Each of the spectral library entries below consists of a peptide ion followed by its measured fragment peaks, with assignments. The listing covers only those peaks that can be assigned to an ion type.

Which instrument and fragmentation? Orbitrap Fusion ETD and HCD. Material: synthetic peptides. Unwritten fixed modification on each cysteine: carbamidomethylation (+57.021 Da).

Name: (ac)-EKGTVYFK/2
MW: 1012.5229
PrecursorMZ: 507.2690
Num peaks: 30
102.055 59 imm(E)
120.081 224 imm(F)
129.102 999 y1-H2O
130.087 159 y1-NH3
136.076 244 imm(Y)
144.065 91 a1
147.113 343 y1
172.061 126 b1
240.134 130 internal-GTV-H2O
258.146 48 internal-GTV
276.171 46 y2-H2O
283.144 148 internal-YF-CO
294.181 273 y2
311.138 35 internal-YF
339.165 45 b3-H2O
357.176 35 b3
386.239 47 internal-KGTV
413.229 204 y7-NH3^2
421.207 51 internal-GTVY
421.742 460 y7^2
440.214 43 b4-H2O
457.244 156 y3
498.264 216 precursor-H2O^2
539.281 41 b5-H2O
657.361 55 y5
696.370 92 y6-H2O
702.342 54 b6-H2O
714.382 678 y6
720.357 32 b6
842.479 188 y7
Estimated confidence: very likely, 90%